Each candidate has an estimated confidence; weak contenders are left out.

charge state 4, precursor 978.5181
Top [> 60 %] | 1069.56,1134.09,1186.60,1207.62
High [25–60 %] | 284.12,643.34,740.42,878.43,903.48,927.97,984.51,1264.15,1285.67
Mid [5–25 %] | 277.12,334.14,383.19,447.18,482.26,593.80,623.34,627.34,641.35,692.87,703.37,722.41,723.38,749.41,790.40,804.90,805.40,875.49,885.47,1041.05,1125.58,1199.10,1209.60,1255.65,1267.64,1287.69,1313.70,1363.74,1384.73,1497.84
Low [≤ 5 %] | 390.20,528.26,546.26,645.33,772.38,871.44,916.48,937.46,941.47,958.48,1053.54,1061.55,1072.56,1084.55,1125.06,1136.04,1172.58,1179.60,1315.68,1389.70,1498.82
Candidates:
1. LPETTVVYPADVVLFEGILVFYTQEIRDMFHLR | fairly high, 85%
2. PLETTVVYPADVVLFEGILVFYTQEIRDMFHLR | very low, 15%
Mods: none
Monoisotopic mass: 3910.0379 Da
From protein: Uridine-cytidine kinase 1 (Uck1, P52623)
Order not shown by the fragments: L1-V6, P9-D11, Y22-D28, M29-R33
Peaks accounted for, taking the likeliest candidate:
* 277.12 = internal FE
* 284.12 = internal PAD
* 334.14 = internal FEG
* 383.19 = internal PADV
* 390.20 = internal LFE
* 482.26 = internal PADVV
* 528.26 = internal PETTV
* 623.34 = b6-H2O
* 627.34 = internal PETTVV
* 641.35 = b6
* 703.37 = y5
* 722.41 = b7-H2O
* 740.42 = b7
* 804.90 = y12++
* 805.40 = y12++ iso1
* 875.49 = a8
* 878.43 = y13++
* 885.47 = b8-H2O
* 903.48 = b8
* 927.97 = y14++
* 984.51 = y15++
* 1041.05 = y16++
* 1069.56 = y17++
* 1125.58 = y18-NH3++
* 1134.09 = y18++
* 1186.60 = b11
* 1199.10 = y19-NH3++
* 1207.62 = y19++
* 1255.65 = y20-NH3++
* 1264.15 = y20++
* 1285.67 = b12
* 1313.70 = y21++
* 1384.73 = b13

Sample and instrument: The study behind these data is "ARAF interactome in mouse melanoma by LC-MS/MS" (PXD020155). Sample: Mus musculus. Experimental condition: strain: NRAS-mutated mouse melanoma cells; material: cultured melanoma cells; medium: HAM F-12 with 10% fetal bovine serum; extract: anti-ARAF immunoprecipitation, on-bead tryptic digest. Proteins were digested with trypsin. Note that the data were acquired on Q Exactive HF-X with HCD fragmentation.